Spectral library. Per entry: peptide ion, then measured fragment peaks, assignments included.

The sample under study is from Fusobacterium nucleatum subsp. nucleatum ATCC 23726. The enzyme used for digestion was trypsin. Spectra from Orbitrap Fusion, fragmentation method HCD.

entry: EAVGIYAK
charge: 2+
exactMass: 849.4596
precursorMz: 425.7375
mass: [101.107, 102.055, 110.071, 115.050, 115.087, 120.081, 129.066, 129.102, 130.086, 131.082, 136.076, 141.102, 143.118, 147.113, 155.082, 155.118, 157.061, 157.097, 157.134, 159.077, 169.097, 171.113, 173.092, 173.129, 173.450, 174.087, 175.119, 183.077, 183.113, 184.072, 185.129, 185.165, 186.124, 197.129, 199.181, 200.103, 200.140, 201.087, 201.124, 202.083, 204.134, 207.113, 215.139, 218.150, 223.156, 227.176, 228.135, 230.150, 231.098, 235.108, 242.187, 243.134, 248.161, 249.098, 251.151, 254.151, 260.197, 263.104, 270.146, 270.182, 271.141, 277.155, 282.146, 282.182, 289.155, 297.157, 308.170, 315.167, 332.230, 334.177, 339.167, 359.193, 360.195, 369.250, 377.220, 381.214, 405.214, 422.227, 428.288, 447.257, 462.237, 489.239, 494.298, 507.251, 512.274, 534.306, 551.320, 560.341, 620.331, 621.332, 622.327, 626.352, 643.380, 647.389, 650.389, 674.347, 701.323, 829.429, 830.365, 843.494]
RelativeIntensity: [4, 18, 21, 5, 5, 16, 4, 100, 62, 14, 81, 8, 25, 99, 40, 11, 7, 5, 13, 4, 8, 12, 46, 9, 6, 9, 8, 25, 16, 4, 6, 32, 7, 9, 27, 15, 35, 19, 9, 11, 5, 13, 7, 78, 8, 4, 14, 6, 4, 16, 4, 6, 13, 4, 7, 13, 11, 3, 5, 9, 18, 6, 18, 4, 6, 5, 3, 5, 9, 37, 10, 3, 5, 4, 4, 65, 9, 3, 9, 3, 3, 3, 6, 4, 4, 6, 57, 4, 7, 11, 5, 7, 3, 7, 9, 5, 5, 3, 4, 6]
label: ["imm. K", "a(1)", null, null, null, null, null, "y(1)-18", "y(1)-17", null, "imm. Y", null, "internal-AV-28", "y(1)", null, null, null, "internal-VG", null, null, null, "internal-AV", "a(2)", null, null, null, null, "b(2)-18", null, null, null, null, null, null, null, null, "y(2)-18", "b(2)", "y(2)-17", null, null, "internal-YA-28", null, "y(2)", null, null, "internal-AVG", null, null, "internal-YA", null, null, null, null, null, null, null, null, null, "internal-VGI", null, "internal-IY", "b(3)-18", null, null, null, null, null, null, "internal-GIY", "b(4)-18", null, null, null, null, "y(3)", "internal-GIYA", null, null, null, null, null, "y(4)", null, null, null, "y(5)", null, null, null, null, null, null, null, "y(6)", null, null, null, null, null]
Confidence: secure, 99%

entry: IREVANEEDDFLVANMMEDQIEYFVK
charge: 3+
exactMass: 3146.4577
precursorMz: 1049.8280
mass: [170.092, 171.113, 173.449, 173.459, 185.165, 186.087, 197.128, 199.181, 201.123, 213.160, 215.139, 218.095, 219.149, 227.175, 229.118, 233.165, 234.144, 235.107, 243.134, 244.093, 246.091, 246.181, 253.165, 261.090, 261.159, 270.193, 283.144, 284.197, 285.156, 293.114, 311.139, 317.128, 357.176, 360.103, 369.286, 373.136, 376.117, 377.131, 393.250, 440.182, 471.239, 477.242, 486.221, 498.303, 504.176, 556.313, 569.341, 576.310, 577.261, 586.265, 637.292, 645.801, 649.282, 659.801, 666.357, 667.348, 683.384, 685.355, 689.396, 707.829, 716.340, 716.844, 744.397, 749.382, 784.432, 798.439, 812.426, 843.456, 896.451, 909.472, 916.358, 924.442, 926.498, 941.467, 1041.527, 1056.496, 1073.601, 1152.550, 1153.527, 1159.629, 1170.564, 1171.523, 1272.714, 1290.599, 1300.580, 1301.601, 1318.589, 1319.431, 1403.678, 1431.673, 1502.747, 1513.838, 1514.818, 1530.735, 1546.688, 1601.767, 1602.755, 1617.726, 1716.813, 1717.791]
RelativeIntensity: [5, 8, 26, 11, 6, 10, 5, 11, 10, 5, 4, 7, 6, 10, 6, 5, 4, 4, 7, 14, 5, 18, 6, 8, 6, 5, 6, 21, 7, 6, 10, 12, 5, 5, 6, 10, 7, 5, 27, 9, 5, 15, 6, 9, 6, 34, 14, 10, 4, 18, 6, 12, 5, 9, 5, 5, 12, 22, 5, 5, 5, 6, 6, 8, 6, 12, 20, 5, 4, 7, 5, 4, 10, 14, 16, 17, 10, 6, 8, 11, 25, 100, 8, 7, 5, 29, 54, 4, 24, 45, 9, 8, 5, 15, 12, 5, 8, 9, 7, 7]
label: [null, "internal-VA", null, null, "internal-LV-28", "internal-AN", "y(3)^2", null, "internal-EV-28", "internal-LV", "internal-IE-28", "internal-NM-28", null, null, "internal-EV", "internal-FL-28", null, null, "internal-IE", "internal-NE", "internal-NM", "y(2)", "b(2)-17", "internal-ME", "internal-FL", "b(2)", "internal-YF-28", "internal-LVA", "internal-VAN", "internal-EY", "internal-YF", "internal-ANM", "internal-DQI", "internal-EDD", null, "internal-NEE", "internal-MED", "internal-NMM", "y(3)", "internal-EYF", "b(8)^2", null, "internal-EDQI", "b(4)", "internal-MEDQ", "y(4)", "b(5)", null, "b(10)-18^2", "b(10)^2", null, null, null, "b(11)^2", "b(6)-17", "y(5)-18", "b(6)", "y(5)", null, "b(12)-17^2", "b(12)^2", "b(12)^2 13C", null, null, "a(7)", "y(6)", "b(7)", null, null, "y(7)-17", null, "b(8)-17", "y(7)", "b(8)", "y(8)", "b(9)", null, "y(9)-18", null, null, "y(9)", "b(10)", null, "a(11)", "b(11)-18", "y(10)", "b(11)", null, "a(12)", "b(12)", "a(13)", null, null, "b(13)", "y(12)", "b(14)", null, "y(13)", null, null]
Confidence: secure, 99%

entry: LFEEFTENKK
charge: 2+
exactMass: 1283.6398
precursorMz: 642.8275
mass: [115.087, 120.081, 129.102, 130.065, 130.087, 136.076, 143.118, 147.113, 158.093, 171.113, 173.457, 175.087, 175.119, 185.165, 199.181, 204.135, 209.092, 213.160, 217.098, 225.160, 226.119, 227.176, 230.096, 231.098, 231.113, 233.165, 234.124, 241.082, 242.151, 242.187, 243.146, 244.130, 249.124, 253.166, 254.151, 258.091, 259.093, 260.198, 261.159, 262.119, 270.182, 275.208, 277.119, 284.198, 314.183, 337.151, 338.245, 355.271, 360.157, 360.225, 366.145, 369.287, 371.157, 372.225, 373.282, 382.209, 383.242, 383.266, 389.252, 397.282, 400.256, 406.162, 419.226, 425.183, 451.329, 468.355, 471.188, 472.350, 489.199, 496.350, 500.282, 503.747, 518.294, 532.310, 572.352, 577.822, 619.342, 631.378, 633.869, 701.396, 712.399, 716.432, 730.426, 766.410, 772.432, 840.458, 861.468, 877.442, 885.516, 886.518, 895.452, 902.532, 925.547, 1006.487, 1010.565, 1014.558, 1024.498, 1074.595, 1081.636, 1171.562]
RelativeIntensity: [4, 51, 28, 3, 8, 11, 10, 23, 4, 22, 3, 4, 12, 12, 7, 4, 3, 11, 6, 11, 8, 4, 4, 6, 3, 43, 26, 3, 3, 5, 6, 3, 10, 14, 4, 5, 5, 27, 19, 5, 100, 4, 9, 8, 3, 5, 6, 15, 3, 7, 3, 3, 3, 4, 25, 6, 3, 46, 9, 5, 5, 5, 3, 4, 3, 8, 3, 10, 4, 5, 3, 3, 5, 4, 5, 3, 10, 4, 4, 4, 6, 4, 3, 10, 8, 5, 5, 3, 6, 6, 11, 3, 3, 4, 6, 10, 16, 3, 4, 4]
label: [null, "imm. F", "y(1)-18", null, "y(1)-17", null, null, "y(1)", null, null, null, null, null, null, null, null, null, null, null, null, null, null, null, null, null, "a(2)", null, null, null, null, null, null, null, null, null, null, null, null, "b(2)", null, null, "y(2)", null, null, null, null, null, null, null, null, null, null, null, "y(3)-17", null, null, null, null, "y(3)", null, null, "internal-FEE", null, null, null, null, null, null, null, null, "y(4)-18", "y(8)-18^2", "y(4)", null, null, null, "y(5)", null, null, null, null, null, null, "y(6)", null, null, null, "y(7)-18", null, null, "y(7)", null, null, "y(8)-18", null, null, "y(8)", null, null, "y(9)"]
Confidence: secure, 99%

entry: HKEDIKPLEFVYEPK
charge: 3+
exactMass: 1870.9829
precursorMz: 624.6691
mass: [155.093, 171.113, 173.455, 175.119, 180.102, 183.113, 183.149, 193.097, 197.129, 199.181, 201.124, 207.113, 211.144, 215.139, 219.150, 221.092, 226.155, 228.171, 229.118, 235.108, 235.145, 242.186, 243.134, 244.166, 245.077, 247.144, 248.151, 261.127, 261.156, 265.119, 266.162, 275.208, 277.119, 288.083, 292.130, 293.114, 298.164, 340.187, 342.202, 355.198, 357.214, 358.209, 373.173, 373.207, 374.277, 376.186, 376.210, 377.193, 390.169, 390.202, 395.204, 410.207, 424.735, 433.204, 440.183, 458.261, 459.261, 486.257, 487.256, 492.221, 503.320, 510.231, 536.272, 539.250, 545.799, 558.329, 561.299, 562.247, 586.325, 595.321, 605.305, 614.351, 619.331, 635.340, 640.342, 650.386, 654.869, 661.317, 668.291, 668.867, 689.419, 714.416, 721.392, 749.387, 751.408, 782.408, 792.356, 813.448, 875.463, 878.426, 893.437, 905.443, 911.449, 962.529, 987.522, 1006.513, 1024.533, 1121.585, 1200.596, 1287.620]
RelativeIntensity: [5, 3, 14, 4, 9, 4, 40, 37, 4, 7, 12, 18, 18, 4, 6, 14, 22, 4, 11, 7, 4, 4, 6, 100, 9, 6, 16, 5, 9, 11, 27, 6, 12, 5, 5, 14, 4, 27, 7, 22, 4, 9, 9, 4, 3, 9, 8, 12, 4, 4, 6, 3, 6, 4, 4, 5, 7, 7, 20, 3, 5, 43, 15, 8, 5, 6, 9, 4, 13, 18, 8, 6, 8, 8, 6, 5, 5, 4, 3, 8, 4, 4, 4, 9, 15, 18, 8, 8, 3, 8, 3, 4, 28, 6, 3, 4, 14, 30, 4, 3]
label: [null, null, null, null, null, null, "internal-PL-28", null, null, null, "internal-DI-28", null, "internal-PL", "internal-LE-28", "internal-FV-28", null, "y(2)-18", null, "internal-DI", null, null, "internal-IK", "internal-LE", "y(2)", "internal-ED", "internal-FV", "b(2)-18", null, null, "internal-YE-28", "b(2)", null, "internal-EF", null, null, "internal-YE", null, "internal-PLE", null, "y(3)-18", "internal-DIK", null, "internal-KED", "y(3)", null, "internal-EFV", "b(6)^2", "b(3)-18", "internal-YEP", "internal-LEF", "b(3)", "internal-FVY", "b(7)^2", null, null, null, null, "internal-KEDI", "internal-PLEF", "b(4)-18", null, "b(4)", "y(4)", "internal-EFVY", "b(9)^2", null, "y(9)^2", null, "internal-PLEFV", null, "b(5)-18", null, "b(10)^2", "y(5)", null, null, null, null, null, "b(11)^2", null, null, null, "internal-PLEFVY", "b(6)", "y(6)", null, null, null, null, "y(7)-18", null, "y(7)", null, null, null, "y(8)", "y(9)", null, null]
Confidence: secure, 99%